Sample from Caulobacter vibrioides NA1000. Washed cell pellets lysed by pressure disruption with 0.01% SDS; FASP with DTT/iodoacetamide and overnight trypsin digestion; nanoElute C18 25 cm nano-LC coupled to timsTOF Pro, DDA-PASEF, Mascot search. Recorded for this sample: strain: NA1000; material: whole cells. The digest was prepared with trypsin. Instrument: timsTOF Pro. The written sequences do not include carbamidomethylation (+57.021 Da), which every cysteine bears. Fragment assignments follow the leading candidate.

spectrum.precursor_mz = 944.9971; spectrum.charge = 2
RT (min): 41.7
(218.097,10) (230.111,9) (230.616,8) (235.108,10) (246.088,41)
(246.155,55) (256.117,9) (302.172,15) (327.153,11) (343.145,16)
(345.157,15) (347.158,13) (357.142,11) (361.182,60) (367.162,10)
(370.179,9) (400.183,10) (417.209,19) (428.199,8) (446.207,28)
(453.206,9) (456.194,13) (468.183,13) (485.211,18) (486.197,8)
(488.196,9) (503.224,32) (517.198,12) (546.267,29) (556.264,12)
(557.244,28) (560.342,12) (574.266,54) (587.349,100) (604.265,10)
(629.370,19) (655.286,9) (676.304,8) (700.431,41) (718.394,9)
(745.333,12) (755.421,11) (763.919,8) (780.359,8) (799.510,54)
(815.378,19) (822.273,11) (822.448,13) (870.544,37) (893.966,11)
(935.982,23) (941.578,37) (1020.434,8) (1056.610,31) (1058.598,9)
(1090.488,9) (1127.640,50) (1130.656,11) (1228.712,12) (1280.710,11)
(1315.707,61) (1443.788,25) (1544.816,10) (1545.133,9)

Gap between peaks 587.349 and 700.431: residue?
The peaks are 113.082 apart, matching leucine or isoleucine (L/I) with residue mass 113.084.

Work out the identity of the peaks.
246.155 is y2 | 361.182 is y3 | 587.349 is y5 | 700.431 is y6 | 799.510 is y7 | 870.544 is y8 | 941.578 is y9 | 1056.610 is y10 | 1127.640 is y11 | 1228.712 is y12 | 1315.707 is y13 | 1443.788 is y15 | 1544.816 is y16 | 822.448 is y17^2 | 246.088 is b2 | 345.157 is b3 | 446.207 is b4 | 503.224 is b5 | 574.266 is b6 | 1090.488 is b12 | 763.919 is y16-18^2 | 327.153 is b3-18 | 428.199 is b4-18 | 485.211 is b5-18 | 486.197 is b5-17 | 556.264 is b6-18 | 557.244 is b6-17 | 745.333 is b8-17 | 815.378 is b9-18 | 218.097 is a2 | 546.267 is a6 | 935.982 is parent-18^2 | 230.111 is TGA internal

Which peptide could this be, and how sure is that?
NMVTGASTADAAVILIDAR
Confidence: almost certain

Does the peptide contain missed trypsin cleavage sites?
No missed cleavages.

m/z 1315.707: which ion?
At m/z 1315.707: y13, corresponding to the last 13 residues (STADAAVILIDAR), charge 1+.